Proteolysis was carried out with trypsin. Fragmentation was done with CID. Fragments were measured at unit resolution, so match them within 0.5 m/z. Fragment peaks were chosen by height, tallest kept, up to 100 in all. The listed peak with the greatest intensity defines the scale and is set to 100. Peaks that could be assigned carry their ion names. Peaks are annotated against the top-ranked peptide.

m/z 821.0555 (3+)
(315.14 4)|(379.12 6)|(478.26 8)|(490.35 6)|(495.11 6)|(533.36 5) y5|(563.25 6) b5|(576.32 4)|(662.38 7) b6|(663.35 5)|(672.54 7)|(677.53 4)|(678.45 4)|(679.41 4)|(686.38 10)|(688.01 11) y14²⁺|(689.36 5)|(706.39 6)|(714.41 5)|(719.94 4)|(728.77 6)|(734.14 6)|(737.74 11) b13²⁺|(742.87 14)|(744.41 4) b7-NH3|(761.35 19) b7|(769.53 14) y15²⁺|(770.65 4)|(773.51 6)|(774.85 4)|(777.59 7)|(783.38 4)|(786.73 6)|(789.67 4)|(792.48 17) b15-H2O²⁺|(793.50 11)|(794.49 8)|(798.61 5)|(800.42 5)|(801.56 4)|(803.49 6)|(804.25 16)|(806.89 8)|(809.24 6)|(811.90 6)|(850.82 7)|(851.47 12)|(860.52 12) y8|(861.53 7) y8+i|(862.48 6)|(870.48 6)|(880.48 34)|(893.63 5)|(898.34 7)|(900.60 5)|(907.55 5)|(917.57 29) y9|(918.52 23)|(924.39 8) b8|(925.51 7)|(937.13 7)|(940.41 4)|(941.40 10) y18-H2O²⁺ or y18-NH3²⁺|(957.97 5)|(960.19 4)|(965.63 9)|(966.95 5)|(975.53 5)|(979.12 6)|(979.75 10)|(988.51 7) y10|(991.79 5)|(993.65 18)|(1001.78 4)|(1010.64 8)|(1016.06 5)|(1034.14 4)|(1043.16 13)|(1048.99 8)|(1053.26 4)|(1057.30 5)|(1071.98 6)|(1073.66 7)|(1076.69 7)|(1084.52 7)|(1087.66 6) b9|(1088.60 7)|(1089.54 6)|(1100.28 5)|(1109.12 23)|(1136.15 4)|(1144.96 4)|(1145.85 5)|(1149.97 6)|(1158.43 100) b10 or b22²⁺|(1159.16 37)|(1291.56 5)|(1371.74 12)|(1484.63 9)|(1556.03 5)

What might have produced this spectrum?
YNADVVVYYAEDAAGNNVTDAVK (99%)

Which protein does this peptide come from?
LPXTG-motif cell wall anchor domain-containing protein/fimbrial isopeptide formation D2 domain-containing protein (SAMN02745229_01516, A0A1M5YIL5, Butyrivibrio fibrisolvens), residues 249 to 271.

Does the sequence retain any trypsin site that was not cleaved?
No site was missed.

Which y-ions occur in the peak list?
y5, y8, y9, y10, y14 and y15.

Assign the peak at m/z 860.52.
The ion y8 accounts for m/z 860.52: the last 8 residues (NNVTDAVK), charge 1+.